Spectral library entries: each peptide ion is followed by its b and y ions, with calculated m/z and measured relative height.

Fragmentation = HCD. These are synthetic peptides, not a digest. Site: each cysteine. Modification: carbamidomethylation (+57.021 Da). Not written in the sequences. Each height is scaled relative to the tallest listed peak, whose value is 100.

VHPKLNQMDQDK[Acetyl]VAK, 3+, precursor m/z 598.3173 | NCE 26
147.1128 1 y1
218.1499 2 y2
237.1346 26 b2
487.3239 1 y4
532.2713 1 b9^2
602.3508 1 y5
730.4094 4 y6
778.9087 100 y13^2
788.4011 1 b13^2
845.4363 6 y7
847.4382 1 y14^2
976.4768 3 y8
1218.5784 1 y10
1331.6624 1 y11

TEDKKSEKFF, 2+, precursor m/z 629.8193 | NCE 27
166.0863 5 y1
231.0975 16 b2
313.1547 30 y2
346.1245 10 b3
441.2496 6 y3
457.2607 9 y7^2
473.7456 24 b8^2
514.7742 30 y8^2
547.2798 100 b9^2
570.2922 4 y4
579.2955 7 y9^2
602.3144 10 b5
657.3243 8 y5
689.3464 3 b6
785.4192 15 y6
818.3890 9 b7
913.5142 9 y7
946.4840 24 b8
1028.5411 16 y8
1093.5524 2 b9

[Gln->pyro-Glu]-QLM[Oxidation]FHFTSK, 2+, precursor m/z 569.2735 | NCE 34
147.1128 61 y1
225.1234 9 b2
234.1448 68 y2
310.1635 8 y5^2
335.1925 54 y3
372.1588 100 b3
383.6978 8 y6^2
457.2155 17 y7^2
482.2609 70 y4
619.3198 64 y5
656.2861 38 b5
766.3882 43 y6
803.3545 18 b6
904.4022 13 b7
991.4342 5 b8

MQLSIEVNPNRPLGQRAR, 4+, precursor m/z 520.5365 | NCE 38
175.1190 28 y1
246.1561 5 y2
260.1064 82 b2
373.1904 8 b3
388.8951 11 y10^3
399.2407 8 y7^2
426.9095 8 y11^3
459.9323 23 y12^3
477.2912 4 y8^2
502.9464 31 y13^3
534.3127 3 y9^2
540.6411 27 y14^3
569.6518 50 y15^3
582.8391 69 y10^2
587.3372 4 y5
607.3465 20 y16^3
639.8605 60 y11^2
689.3947 81 y12^2
700.4213 8 y6
753.9160 100 y13^2
797.4741 11 y7
810.4581 27 y14^2
853.9741 56 y15^2
910.5161 3 y16^2

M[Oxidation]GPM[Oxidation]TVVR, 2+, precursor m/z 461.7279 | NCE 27
175.1190 13 y1
205.0641 14 b2
274.1874 15 y2
302.1169 2 b3
359.6995 100 y6^2
373.2558 13 y3
388.2102 17 y7^2
449.1523 3 b4
474.3035 29 y4
621.3389 10 y5
649.2684 2 b6
718.3916 26 y6
775.4131 18 y7

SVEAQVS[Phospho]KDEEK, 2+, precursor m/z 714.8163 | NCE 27
147.1128 59 y1
187.1077 100 b2
276.1554 74 y2
316.1503 88 b3
387.1874 63 b4
405.1980 31 y3
515.2460 22 b5
520.2249 19 y4
557.2448 83 y9^2
614.3144 10 b6
621.7661 80 y10^2
648.3199 35 y5
815.3182 43 y6
914.3867 16 y7
1024.4347 42 b9
1113.4824 36 y9
1153.4773 38 b10
1242.5249 22 y10
1282.5199 25 b11